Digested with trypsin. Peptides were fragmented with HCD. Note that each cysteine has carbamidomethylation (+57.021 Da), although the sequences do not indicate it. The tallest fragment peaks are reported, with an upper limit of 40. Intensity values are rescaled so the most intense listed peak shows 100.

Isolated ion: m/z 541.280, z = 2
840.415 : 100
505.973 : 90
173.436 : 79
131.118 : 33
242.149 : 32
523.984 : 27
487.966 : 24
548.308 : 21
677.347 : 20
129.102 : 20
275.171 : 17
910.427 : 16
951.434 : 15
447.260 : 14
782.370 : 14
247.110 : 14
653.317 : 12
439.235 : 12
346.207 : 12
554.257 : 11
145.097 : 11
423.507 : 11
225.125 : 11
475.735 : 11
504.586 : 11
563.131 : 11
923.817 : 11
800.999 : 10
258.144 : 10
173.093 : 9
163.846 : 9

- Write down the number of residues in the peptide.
  Length: 9 residues.

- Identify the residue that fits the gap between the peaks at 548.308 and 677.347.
  Here the gap is 129.039, a match for glutamate (E) with its residue mass of 129.043.

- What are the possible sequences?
  LQYETTAQK
How sure: very strong
Lower-ranked matches: none

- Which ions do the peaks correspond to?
  129.102 -> y1-H2O, 225.125 -> b2-NH3, 242.149 -> b2, 258.144 -> y2-NH3, 275.171 -> y2, 346.207 -> y3, 447.260 -> y4, 475.735 -> y8-H2O^2, 548.308 -> y5, 677.347 -> y6, 840.415 -> y7, 951.434 -> y8-NH3

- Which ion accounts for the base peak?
  The peak at m/z 840.415 belongs to y7, i.e. the last 7 residues (YETTAQK), charge 1+.

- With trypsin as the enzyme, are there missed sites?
  Zero missed sites.

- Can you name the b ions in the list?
  b2.